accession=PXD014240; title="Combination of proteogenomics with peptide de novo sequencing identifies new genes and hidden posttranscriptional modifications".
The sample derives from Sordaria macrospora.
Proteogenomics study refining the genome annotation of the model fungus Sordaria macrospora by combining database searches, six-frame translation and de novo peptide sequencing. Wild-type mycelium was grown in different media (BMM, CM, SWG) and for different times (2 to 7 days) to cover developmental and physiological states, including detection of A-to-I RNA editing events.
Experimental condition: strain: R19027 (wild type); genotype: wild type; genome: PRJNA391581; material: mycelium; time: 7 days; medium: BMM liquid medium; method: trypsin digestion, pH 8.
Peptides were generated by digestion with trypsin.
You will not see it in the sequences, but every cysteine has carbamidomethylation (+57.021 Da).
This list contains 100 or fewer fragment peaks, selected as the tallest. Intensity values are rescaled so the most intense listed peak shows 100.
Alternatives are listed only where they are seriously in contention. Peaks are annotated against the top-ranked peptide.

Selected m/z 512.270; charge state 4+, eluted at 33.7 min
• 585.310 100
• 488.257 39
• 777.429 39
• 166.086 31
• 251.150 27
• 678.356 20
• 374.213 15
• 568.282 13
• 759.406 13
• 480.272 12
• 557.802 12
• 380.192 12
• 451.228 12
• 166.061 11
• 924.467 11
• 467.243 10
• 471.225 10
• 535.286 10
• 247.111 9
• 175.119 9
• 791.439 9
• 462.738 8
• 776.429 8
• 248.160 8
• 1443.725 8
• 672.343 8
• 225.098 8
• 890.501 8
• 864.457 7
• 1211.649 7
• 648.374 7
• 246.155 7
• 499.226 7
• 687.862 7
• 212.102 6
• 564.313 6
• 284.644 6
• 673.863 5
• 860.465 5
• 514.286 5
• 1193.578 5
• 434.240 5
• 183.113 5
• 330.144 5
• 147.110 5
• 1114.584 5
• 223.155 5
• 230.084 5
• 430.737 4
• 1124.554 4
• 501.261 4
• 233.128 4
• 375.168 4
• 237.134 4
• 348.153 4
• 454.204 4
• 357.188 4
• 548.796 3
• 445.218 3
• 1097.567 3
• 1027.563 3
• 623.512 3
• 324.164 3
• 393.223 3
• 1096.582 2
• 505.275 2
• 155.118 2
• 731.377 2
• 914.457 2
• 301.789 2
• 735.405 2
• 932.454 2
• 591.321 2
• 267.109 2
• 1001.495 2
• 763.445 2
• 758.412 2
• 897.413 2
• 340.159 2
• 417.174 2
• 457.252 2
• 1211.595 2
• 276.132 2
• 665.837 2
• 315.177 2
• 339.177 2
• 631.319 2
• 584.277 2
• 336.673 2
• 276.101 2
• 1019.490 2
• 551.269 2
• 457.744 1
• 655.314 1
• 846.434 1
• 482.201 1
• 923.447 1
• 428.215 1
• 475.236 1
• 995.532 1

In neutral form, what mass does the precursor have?
Using (m/z − 1.00728) × 4, the mass is 2045.051 Da.

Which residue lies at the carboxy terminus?
The residue is arginine (R).

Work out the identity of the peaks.
585.310 y5; 488.257 y4; 251.150 b2; 678.356 b6; 374.213 y3; 568.282 y5-NH3; 557.802 b10(2+); 380.192 b3; 451.228 b4; 471.225 y4-NH3; 175.119 y1; 791.439 b7; 1443.725 b13-H2O; 672.343 y6; 225.098 int HS; 890.501 b8; 1211.649 b11; 246.155 y2; 687.862 b12(2+); 212.102 int PN; 564.313 b5; 284.644 y5-NH3(2+); 514.286 b9(2+); 330.144 int SPY-H2O; 223.155 a2; 237.134 int VH; 348.153 int SPY; 357.188 y3-NH3; 548.796 b10-H2O(2+); 1097.567 b10-NH3; 1027.563 b9; 324.164 int VHS; 1096.582 b10-H2O; 731.377 b13(2+); 932.454 y8; 267.109 int HE; 763.445 a7; 340.159 int PNQ; 336.673 y6(2+); 1019.490 y9; 655.314 y6-NH3; 428.215 int EALN

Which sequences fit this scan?
1. IHEALNIVHSPYSPNQAR	firm, 99%

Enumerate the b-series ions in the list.
b2, b3, b4, b5, b6, b7, b8, b9, b10, b11, b12 and b13.

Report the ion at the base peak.
m/z 585.310 is assigned as y5, that is, the last 5 residues (PNQAR), charge 1+.